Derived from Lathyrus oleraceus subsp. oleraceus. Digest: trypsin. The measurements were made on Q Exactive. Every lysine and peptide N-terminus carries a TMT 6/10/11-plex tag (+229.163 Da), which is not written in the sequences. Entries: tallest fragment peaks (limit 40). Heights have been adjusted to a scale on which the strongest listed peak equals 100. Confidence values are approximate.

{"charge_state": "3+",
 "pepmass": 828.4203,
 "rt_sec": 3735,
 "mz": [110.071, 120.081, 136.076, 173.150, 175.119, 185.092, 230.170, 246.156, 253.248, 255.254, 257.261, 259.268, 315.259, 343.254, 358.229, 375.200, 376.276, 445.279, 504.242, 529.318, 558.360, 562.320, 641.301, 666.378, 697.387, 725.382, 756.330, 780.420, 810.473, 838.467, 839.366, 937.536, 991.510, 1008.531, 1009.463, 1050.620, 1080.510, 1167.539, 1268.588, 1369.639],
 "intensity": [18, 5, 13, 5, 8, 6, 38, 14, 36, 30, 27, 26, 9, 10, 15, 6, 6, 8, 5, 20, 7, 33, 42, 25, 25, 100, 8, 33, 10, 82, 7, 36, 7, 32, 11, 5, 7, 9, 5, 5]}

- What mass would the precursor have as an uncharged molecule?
  2482.239 Da, the result of (m/z minus 1.00728) times 3.

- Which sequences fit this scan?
  QFGYIVLTTSAGIM[+15.9949]DHEEAR, probability 0.99

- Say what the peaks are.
  725.382 b4, 838.467 b5, 641.301 y5, 230.170 cleaved tag, 937.536 b6, 562.320 b3, 697.387 a4, 110.071 imm. H, 358.229 b1, 246.156 y2, 136.076 imm. Y, 810.473 a5, 1167.539 y11-CH4SO, 175.119 y1, 756.330 y6, 839.366 y7-CH4SO, 1080.510 y10-CH4SO, 375.200 y3, 1369.639 y13-CH4SO, 504.242 y4, 1050.620 b7, 120.081 imm. F, 1268.588 y12-CH4SO